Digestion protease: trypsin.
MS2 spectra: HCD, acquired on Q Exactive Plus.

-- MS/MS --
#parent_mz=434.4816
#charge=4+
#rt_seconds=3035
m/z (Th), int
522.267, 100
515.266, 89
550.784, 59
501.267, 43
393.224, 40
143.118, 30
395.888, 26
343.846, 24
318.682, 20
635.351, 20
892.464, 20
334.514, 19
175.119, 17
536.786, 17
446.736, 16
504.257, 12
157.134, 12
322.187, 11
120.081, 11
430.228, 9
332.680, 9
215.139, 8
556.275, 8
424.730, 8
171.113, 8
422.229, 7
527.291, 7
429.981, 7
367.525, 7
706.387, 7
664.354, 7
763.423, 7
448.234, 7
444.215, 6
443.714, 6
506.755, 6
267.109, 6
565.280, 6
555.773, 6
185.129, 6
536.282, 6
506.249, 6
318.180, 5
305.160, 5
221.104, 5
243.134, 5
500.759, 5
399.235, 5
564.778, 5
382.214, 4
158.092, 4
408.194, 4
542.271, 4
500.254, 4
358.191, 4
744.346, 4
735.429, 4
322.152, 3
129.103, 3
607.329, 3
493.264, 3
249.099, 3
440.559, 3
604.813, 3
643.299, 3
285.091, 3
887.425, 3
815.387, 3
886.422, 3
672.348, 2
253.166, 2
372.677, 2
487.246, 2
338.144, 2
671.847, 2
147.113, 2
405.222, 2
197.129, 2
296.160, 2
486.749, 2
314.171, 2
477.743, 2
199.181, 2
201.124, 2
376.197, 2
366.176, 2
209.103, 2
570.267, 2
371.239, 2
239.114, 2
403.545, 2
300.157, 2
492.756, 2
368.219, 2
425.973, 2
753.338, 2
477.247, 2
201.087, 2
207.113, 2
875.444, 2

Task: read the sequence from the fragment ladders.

Since the precursor at m/z 434.4816 has charge 4+, its neutral mass is 1733.897 Da.

y ladder (C-terminus first), start = water + proton (19.018):
y1 175.119: +156.101 = R
y2 322.187: +147.068 = F
y3 393.224: +71.037 = A
y4 522.267: +129.043 = E
y5 635.351: +113.084 = L/I
y6 706.387: +71.036 = A
Last y ion to MH+: 1028.52 = an unread stretch

Take a proton (1.007) as the start and read the b series from the N-terminus:
b? 399.235: +398.228 = an unread stretch
b? 527.291: +128.056 = Q
b? 664.354: +137.063 = H
b? 763.423: +99.069 = V
b? 892.464: +129.041 = E

Between the cleavages of b 892.464 and y 706.387, by the precursor mass: 137.06 = H

The steps fix {398.228}QHVEHALEAFR, where a mass stands for residues that they leave open. Each L may be isoleucine.

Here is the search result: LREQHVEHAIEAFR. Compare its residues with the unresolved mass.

398.228 Da is LRE, whose residues add up to 398.228.
Peptide mass: 1733.896 Da (calculated).

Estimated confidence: firm, 99%
Annotation: [(120.081, "imm. F"), (157.134, "int. AI-CO"), (158.092, "y1-NH3"), (175.119, "y1"), (185.129, "int. AI"), (201.087, "int. EA"), (209.103, "int. HA"), (215.139, "int. IE-CO"), (239.114, "int. EH-CO"), (243.134, "int. IE"), (249.099, "int. EH-H2O"), (253.166, "b2-NH3"), (267.109, "int. EH"), (296.160, "int. AIE-H2O"), (305.160, "y2-NH3"), (314.171, "int. AIE"), (318.180, "y5++"), (322.187, "y2"), (332.680, "b5++"), (338.144, "int. EHA"), (343.846, "b8+++"), (366.176, "int. HVE"), (367.525, "b9+++"), (371.239, "a3"), (376.197, "y3-NH3"), (382.214, "b6++"), (393.224, "y3"), (399.235, "b3"), (403.545, "y10+++"), (405.222, "b10+++"), (422.229, "y7++"), (429.981, "precursor-H2O++++"), (430.228, "precursor-NH3++++"), (446.736, "b7++"), (448.234, "b11+++"), (477.743, "y8-H2O++"), (486.749, "y8++"), (504.257, "y4-H2O"), (506.755, "b8-NH3++"), (515.266, "b8++"), (522.267, "y4"), (527.291, "b4"), (536.282, "y9++"), (542.271, "b9-NH3++"), (550.784, "b9++"), (604.813, "y10++"), (607.329, "b10++"), (635.351, "y5"), (664.354, "b5"), (671.847, "b11++"), (672.348, "b11++ isotope"), (706.387, "y6"), (735.429, "a6"), (763.423, "b6"), (875.444, "b7-NH3"), (892.464, "b7")]
Likely co-fragmented peptide: GIELAATHEMAR (3+, m/z 433.55): b2 171.113, b3 300.157, y5 643.299, y6 744.346, y7 815.387, y8 886.422